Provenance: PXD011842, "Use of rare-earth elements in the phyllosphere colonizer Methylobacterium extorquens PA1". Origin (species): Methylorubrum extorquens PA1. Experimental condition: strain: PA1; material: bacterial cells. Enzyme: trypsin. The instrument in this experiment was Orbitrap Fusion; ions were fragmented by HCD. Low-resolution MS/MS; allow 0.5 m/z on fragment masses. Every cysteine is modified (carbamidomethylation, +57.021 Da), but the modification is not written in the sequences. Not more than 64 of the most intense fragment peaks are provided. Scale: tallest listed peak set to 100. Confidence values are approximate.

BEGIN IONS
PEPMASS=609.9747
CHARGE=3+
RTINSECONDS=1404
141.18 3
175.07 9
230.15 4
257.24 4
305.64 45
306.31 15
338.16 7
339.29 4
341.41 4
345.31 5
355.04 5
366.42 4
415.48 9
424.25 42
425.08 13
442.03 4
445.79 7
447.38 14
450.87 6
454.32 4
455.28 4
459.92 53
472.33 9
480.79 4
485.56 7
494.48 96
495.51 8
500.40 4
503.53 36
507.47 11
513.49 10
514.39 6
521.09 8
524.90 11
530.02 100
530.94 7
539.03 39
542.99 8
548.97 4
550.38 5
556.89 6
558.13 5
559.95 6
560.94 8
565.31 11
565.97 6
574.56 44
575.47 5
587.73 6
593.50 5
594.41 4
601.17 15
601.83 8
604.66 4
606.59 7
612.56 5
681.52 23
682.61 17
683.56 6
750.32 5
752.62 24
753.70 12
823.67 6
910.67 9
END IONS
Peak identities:
- y4, 513.49
- y6 +AP, 681.52
- y6^2+, 341.41
- y7 +A, 752.62
- y8 +A, 823.67
- y9 +S, 910.67
- y11^2+ +DA, 548.97
- b4, 447.38
- b8^2+, 424.25
- b9^2+ +A, 459.92
- b10^2+ +S, 503.53
- b11^2+ +A, 539.03
- b12^2+ +A, 574.56
- y5-17, 593.50
- b10-18^2+, 494.48
- b11-18^2+, 530.02
- b12-18^2+, 565.31
- b13-18^2+, 601.17
- y7 isotope, 753.70
Putative peptide: HTHAPSTDASAAAPPLQR (99%)
Chemical formula: C77H122N26O26 | Monoisotopic mass: 1826.9024 Da | Mass error: -0.0 ppm | Bond coverage: 8 of 17 | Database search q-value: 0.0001 | Observed mass: 1826.902 Da